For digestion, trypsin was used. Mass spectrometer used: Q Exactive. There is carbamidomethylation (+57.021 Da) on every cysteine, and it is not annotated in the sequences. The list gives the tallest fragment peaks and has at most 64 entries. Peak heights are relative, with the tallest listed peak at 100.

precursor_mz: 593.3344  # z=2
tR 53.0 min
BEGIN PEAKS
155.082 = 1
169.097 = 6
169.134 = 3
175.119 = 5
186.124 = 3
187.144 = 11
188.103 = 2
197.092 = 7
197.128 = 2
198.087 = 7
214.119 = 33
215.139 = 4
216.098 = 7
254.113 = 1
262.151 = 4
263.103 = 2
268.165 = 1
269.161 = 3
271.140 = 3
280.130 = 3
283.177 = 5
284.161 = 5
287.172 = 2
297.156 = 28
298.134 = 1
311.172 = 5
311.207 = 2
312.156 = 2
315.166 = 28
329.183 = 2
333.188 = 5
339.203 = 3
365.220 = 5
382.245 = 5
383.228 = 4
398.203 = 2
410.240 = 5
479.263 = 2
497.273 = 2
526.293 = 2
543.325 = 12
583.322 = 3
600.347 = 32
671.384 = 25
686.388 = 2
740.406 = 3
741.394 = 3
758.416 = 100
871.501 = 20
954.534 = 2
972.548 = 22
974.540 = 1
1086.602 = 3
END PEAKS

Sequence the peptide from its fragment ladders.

Precursor record: m/z 593.3344 | charge 2+ | neutral mass 1184.654 Da.

The y ladder begins at 19.018 (water plus a proton) and is read from the C-terminus:
y1 175.119: +156.101 = R
y2 262.151: +87.032 = S
y3 333.188: +71.037 = A
y5 543.325: +210.137 = possibly L/I + P
y6 600.347: +57.022 = G
y7 671.384: +71.037 = A
y8 758.416: +87.032 = S
y9 871.501: +113.085 = L/I
y10 972.548: +101.047 = T
Whole peptide (MH+) minus the last y ion: 213.11 = possibly G + R, or N + V

b ions read from the N-terminal end; the starting point is a proton (1.007):
b2 214.119: +213.112 = possibly G + R, or N + V
b3 315.166: +101.047 = T

So far the sequence reads {213.112}TLSAG{210.137}ASR, with masses in place of the unread parts. L = Leu or Ile.

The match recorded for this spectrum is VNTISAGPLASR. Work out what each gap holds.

213.112 = VN (calculated 213.111)
210.137 = PL (calculated 210.137)
Total: 1184.651 Da calculated, 1184.654 Da from the precursor.

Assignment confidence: very high, 99%
Peak identities:
m/z 175.119: y1 +R
m/z 262.151: y2 +S
m/z 333.188: y3 +A
m/z 543.325: y5 +PL
m/z 600.347: y6 +G
m/z 671.384: y7 +A
m/z 758.416: y8 +S
m/z 871.501: y9 +I
m/z 972.548: y10 +T
m/z 214.119: b2 +VN
m/z 315.166: b3 +T
m/z 583.322: y6-NH3
m/z 741.394: y8-NH3
m/z 954.534: y10-H2O
m/z 197.092: b2-NH3
m/z 297.156: b3-H2O
m/z 410.240: b4-H2O
m/z 497.273: b5-H2O
m/z 186.124: a2
m/z 287.172: a3
m/z 155.082: GP internal
m/z 187.144: TI-CO internal
m/z 188.103: NT-CO internal
m/z 197.128: TI-H2O internal
m/z 198.087: NT-H2O internal
m/z 215.139: TI internal
m/z 216.098: NT internal
m/z 268.165: GPL internal
m/z 311.172: NTI-H2O internal
m/z 329.183: NTI internal
m/z 339.203: AGPL internal